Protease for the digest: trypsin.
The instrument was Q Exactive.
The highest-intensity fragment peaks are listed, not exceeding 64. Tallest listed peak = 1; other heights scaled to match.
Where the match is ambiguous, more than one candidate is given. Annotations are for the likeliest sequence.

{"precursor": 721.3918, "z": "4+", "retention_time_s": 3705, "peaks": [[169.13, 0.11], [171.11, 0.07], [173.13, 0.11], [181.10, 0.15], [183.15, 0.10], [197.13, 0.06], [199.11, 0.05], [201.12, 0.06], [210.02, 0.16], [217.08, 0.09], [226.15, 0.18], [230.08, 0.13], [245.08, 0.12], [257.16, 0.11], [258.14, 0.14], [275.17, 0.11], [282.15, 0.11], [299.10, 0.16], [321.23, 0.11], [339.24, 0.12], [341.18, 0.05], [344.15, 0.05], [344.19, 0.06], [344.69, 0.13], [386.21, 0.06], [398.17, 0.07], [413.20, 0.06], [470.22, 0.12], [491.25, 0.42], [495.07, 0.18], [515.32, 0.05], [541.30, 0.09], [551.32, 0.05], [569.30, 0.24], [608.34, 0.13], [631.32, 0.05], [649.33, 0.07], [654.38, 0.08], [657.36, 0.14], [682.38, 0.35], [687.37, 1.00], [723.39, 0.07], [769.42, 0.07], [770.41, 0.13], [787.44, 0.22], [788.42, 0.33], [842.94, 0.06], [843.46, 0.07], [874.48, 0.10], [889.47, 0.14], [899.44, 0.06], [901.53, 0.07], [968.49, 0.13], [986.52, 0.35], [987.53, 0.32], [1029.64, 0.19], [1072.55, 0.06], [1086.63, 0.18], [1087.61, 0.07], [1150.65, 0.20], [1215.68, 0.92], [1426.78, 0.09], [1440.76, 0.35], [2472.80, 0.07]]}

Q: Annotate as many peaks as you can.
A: 169.13 = internal PV-CO, 171.11 = internal PT-CO, 173.13 = internal SI-CO, 181.10 = internal PT-H2O, 197.13 = internal PV, 199.11 = internal PT, 201.12 = internal SI, 217.08 = internal SE, 226.15 = b(2), 245.08 = internal DE, 257.16 = y(2)-H2O, 258.14 = y(2)-NH3, 275.17 = y(2), 321.23 = b(3)-H2O, 339.24 = b(3), 341.18 = internal PKD, 344.15 = internal DEV, 344.19 = y(6)++, 344.69 = b(6)++, 386.21 = y(3)-H2O, 413.20 = internal PVSE, 470.22 = internal EPKD, 491.25 = y(4), 541.30 = y(10)-H2O++, 551.32 = b(5), 569.30 = internal PKDEV, 608.34 = b(11)++, 649.33 = internal PDHVSI, 682.38 = internal PKDEVL, 687.37 = y(6), 770.41 = b(7)-NH3, 787.44 = b(7), 788.42 = y(7), 842.94 = b(15)++, 874.48 = b(8), 889.47 = y(8), 968.49 = y(9)-H2O, 986.52 = y(9), 1086.63 = b(10), 1215.68 = b(11)

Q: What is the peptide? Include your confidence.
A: KPLPDHVSIVEPKDEVLPTTPVSEQK (confidence 99%)